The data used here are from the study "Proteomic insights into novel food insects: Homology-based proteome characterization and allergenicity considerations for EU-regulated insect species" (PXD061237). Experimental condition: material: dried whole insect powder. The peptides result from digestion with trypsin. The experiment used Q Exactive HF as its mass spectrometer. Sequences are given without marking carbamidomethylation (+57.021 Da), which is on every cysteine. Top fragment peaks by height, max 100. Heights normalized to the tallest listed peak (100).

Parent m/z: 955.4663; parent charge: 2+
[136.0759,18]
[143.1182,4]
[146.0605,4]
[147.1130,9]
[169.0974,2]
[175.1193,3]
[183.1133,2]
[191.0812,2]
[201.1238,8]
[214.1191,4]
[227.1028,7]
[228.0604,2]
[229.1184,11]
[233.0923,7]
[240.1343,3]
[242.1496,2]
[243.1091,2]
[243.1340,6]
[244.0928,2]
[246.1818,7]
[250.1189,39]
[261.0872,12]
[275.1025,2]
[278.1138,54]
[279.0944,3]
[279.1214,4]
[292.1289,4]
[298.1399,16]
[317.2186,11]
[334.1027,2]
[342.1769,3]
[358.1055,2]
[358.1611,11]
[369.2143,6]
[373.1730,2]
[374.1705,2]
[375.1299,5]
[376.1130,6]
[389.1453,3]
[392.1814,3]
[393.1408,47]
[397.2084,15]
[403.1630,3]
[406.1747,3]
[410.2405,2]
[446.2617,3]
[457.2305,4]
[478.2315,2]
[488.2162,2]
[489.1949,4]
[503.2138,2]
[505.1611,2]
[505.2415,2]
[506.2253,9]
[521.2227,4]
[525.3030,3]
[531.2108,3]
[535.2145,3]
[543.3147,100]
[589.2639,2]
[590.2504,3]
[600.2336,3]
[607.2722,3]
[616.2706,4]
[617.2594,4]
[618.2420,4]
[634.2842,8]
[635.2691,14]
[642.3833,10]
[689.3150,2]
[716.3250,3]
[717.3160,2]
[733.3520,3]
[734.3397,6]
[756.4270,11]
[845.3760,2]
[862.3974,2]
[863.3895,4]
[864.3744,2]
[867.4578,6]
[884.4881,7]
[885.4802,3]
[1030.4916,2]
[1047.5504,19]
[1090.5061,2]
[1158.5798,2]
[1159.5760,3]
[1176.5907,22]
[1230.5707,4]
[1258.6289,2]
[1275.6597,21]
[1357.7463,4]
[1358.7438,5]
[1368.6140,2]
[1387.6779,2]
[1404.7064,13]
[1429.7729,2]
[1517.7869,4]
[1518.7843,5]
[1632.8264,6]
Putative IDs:
* NYDLEVEYQNVPEAVK	99%
Molecular formula: C85H128N20O30; Precursor error: +3.9 ppm; Share of listed intensity explained: 83%; Bonds covered: 14 of 15; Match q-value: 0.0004; From protein: Vitellogenin B (A0A4Y5R7W2); Position in protein: 944-959; Neutral mass: 1908.918 Da; Order not fixed by the main ion series: N1-Y2
Peak assignments:
y1+: 147.1130
y2+: 246.1818
y3+: 317.2186
y4+: 446.2617
y5+: 543.3147
y6+: 642.3833
y7+: 756.4270
y8+: 884.4881
y9+: 1047.5504
y10+: 1176.5907
y11+: 1275.6597
y12+: 1404.7064
y13+: 1517.7869
y14+: 1632.8264
b2+: 278.1138
b3+: 393.1408
b4+: 506.2253
b5+: 635.2691
b6+: 734.3397
y5-H2O+: 525.3030
y8-NH3+: 867.4578
y10-H2O+: 1158.5798
y11-NH3+: 1258.6289
y12-NH3+: 1387.6779
b2-NH3+: 261.0872
b3-H2O+: 375.1299
b3-NH3+: 376.1130
b4-H2O+: 488.2162
b4-NH3+: 489.1949
b5-H2O+: 617.2594
b5-NH3+: 618.2420
b6-H2O+: 716.3250
b6-NH3+: 717.3160
b7-H2O+: 845.3760
a2+: 250.1189
a4+: 478.2315
a5+: 607.2722
int(DL-CO): 201.1238
int(NV): 214.1191
int(PE): 227.1028
int(DL): 229.1184
int(QN): 243.1091
int(LE): 243.1340
int(YQ): 292.1289
int(PEA): 298.1399
int(QNV): 342.1769
int(DLE): 358.1611
int(YDL): 392.1814
int(VPEA): 397.2084
int(YQN): 406.1747
int(DLEV): 457.2305
int(YQNV): 505.2415
int(YDLE): 521.2227
int(EYQN): 535.2145
Y immonium: 136.0759
y10-H2O+ 13C: 1159.5760
y13+ 13C: 1518.7843